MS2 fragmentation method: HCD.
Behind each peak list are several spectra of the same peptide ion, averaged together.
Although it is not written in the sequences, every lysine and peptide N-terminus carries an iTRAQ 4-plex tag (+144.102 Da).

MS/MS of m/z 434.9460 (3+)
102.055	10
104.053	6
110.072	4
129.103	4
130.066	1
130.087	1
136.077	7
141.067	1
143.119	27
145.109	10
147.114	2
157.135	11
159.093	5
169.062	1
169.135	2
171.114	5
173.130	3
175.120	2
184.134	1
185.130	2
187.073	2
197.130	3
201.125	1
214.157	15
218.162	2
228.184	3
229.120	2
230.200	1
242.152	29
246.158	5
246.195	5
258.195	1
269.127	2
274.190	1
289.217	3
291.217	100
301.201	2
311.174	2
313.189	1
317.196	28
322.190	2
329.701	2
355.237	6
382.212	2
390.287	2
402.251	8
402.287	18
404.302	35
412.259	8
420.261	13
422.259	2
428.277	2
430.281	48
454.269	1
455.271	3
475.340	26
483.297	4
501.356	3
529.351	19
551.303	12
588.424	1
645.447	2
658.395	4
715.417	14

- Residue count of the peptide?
  10 residues.

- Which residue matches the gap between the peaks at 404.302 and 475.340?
  Gap: 71.038 | Match: alanine (A) | Residue mass: 71.037

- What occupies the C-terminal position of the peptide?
  It is lysine (K).

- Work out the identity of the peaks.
  y1 +K (291.217), y2 +I (404.302), y3 +A (475.340), y4 +L (588.424), y5 +G (645.447), b1 +T (246.158), b2 +A (317.196), b3 +I (430.281), b4 +V (529.351), b5 +E (658.395), b6 +G (715.417), y1-NH3 (274.190), y7-H2O²⁺ (428.277), a1 (218.162), a3 (402.287), a4 (501.356), internal-GL-CO (143.119), internal-AI-CO (157.135), internal-EG-H2O (169.062), internal-GL (171.114), internal-AI (185.130), internal-EG (187.073), internal-VE-CO (201.125), internal-VE (229.120), internal-GLA (242.152), internal-GLAI (355.237), imm. E (102.055), tag ion (145.109)

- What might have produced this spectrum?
  TAIVEGLAIK
Assignment confidence: very strong, 99%

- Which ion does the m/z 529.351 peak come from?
  For m/z 529.351, the assignment is b4: the first 4 residues (TAIV), charge 1+.

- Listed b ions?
  b1, b2, b3, b4, b5 and b6.

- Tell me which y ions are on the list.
  y1, y2, y3, y4 and y5.